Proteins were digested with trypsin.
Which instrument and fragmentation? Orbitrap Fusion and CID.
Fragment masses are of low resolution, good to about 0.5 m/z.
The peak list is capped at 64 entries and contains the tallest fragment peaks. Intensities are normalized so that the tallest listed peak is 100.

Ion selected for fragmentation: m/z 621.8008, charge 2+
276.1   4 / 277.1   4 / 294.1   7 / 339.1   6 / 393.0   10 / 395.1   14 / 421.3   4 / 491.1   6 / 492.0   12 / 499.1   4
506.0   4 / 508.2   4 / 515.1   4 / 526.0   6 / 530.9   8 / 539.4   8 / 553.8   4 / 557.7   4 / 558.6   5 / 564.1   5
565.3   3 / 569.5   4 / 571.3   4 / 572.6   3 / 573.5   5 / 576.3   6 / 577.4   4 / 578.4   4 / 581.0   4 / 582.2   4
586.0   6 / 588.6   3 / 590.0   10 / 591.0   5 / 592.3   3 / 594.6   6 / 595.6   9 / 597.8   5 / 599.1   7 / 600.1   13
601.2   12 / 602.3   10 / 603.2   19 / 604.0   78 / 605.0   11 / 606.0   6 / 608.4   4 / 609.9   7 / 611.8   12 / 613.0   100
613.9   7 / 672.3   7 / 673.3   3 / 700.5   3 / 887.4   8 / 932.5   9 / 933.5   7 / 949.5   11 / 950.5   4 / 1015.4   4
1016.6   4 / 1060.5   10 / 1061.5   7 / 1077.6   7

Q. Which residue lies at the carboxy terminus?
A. Methionine, i.e. M.

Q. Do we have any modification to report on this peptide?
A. Yep: oxidation on M11.

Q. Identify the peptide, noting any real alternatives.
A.
#1 QVQSQAHGLQM[+15.9949] | 99%

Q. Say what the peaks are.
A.
parent-H2O^2+: 613.0
b9: 949.5
b10-NH3: 1060.5
b9-NH3: 932.5
b10^2+: 539.4
y8: 887.4
y6: 672.3
b10-NH3 13C: 1061.5
y2: 294.1
b10: 1077.6
b9-NH3 13C: 933.5
b3-NH3: 339.1
y9^2+: 508.2
y9: 1015.4
b9 13C: 950.5
b5: 571.3
y2-NH3: 277.1
y2-H2O: 276.1
y6 13C: 673.3